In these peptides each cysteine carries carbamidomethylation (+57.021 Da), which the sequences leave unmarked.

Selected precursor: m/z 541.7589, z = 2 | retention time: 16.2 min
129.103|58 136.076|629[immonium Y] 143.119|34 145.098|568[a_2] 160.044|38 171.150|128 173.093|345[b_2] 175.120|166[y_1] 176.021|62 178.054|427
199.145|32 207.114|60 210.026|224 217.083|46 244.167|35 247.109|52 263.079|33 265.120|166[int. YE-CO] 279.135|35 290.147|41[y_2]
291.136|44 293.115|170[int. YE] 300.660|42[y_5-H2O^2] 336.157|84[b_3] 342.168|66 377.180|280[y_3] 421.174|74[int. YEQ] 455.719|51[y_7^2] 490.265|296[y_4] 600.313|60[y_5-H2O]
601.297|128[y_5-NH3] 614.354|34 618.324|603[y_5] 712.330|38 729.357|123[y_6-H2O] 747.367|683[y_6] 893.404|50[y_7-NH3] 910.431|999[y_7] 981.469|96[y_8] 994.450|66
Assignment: TAYEQLSDR
Chance of being right: 0.99
Mods: none
Calculated monoisotopic mass: 1081.5040 Da
Precursor mass error: -0.7 ppm
Backbone bonds with an ion: 8 of 8
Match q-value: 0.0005
Measured neutral mass: 1081.503 Da

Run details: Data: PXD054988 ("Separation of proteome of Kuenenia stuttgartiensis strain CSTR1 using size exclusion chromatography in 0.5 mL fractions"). This sample is of Candidatus Kuenenia stuttgartensis origin. The sample: run type: fraction series; strain: CSTR1; material: cell extract; extract: size exclusion fraction F17 (0.5 mL); fraction: F17. Proteolysis was carried out with trypsin. Spectra from Orbitrap Fusion, fragmentation method HCD.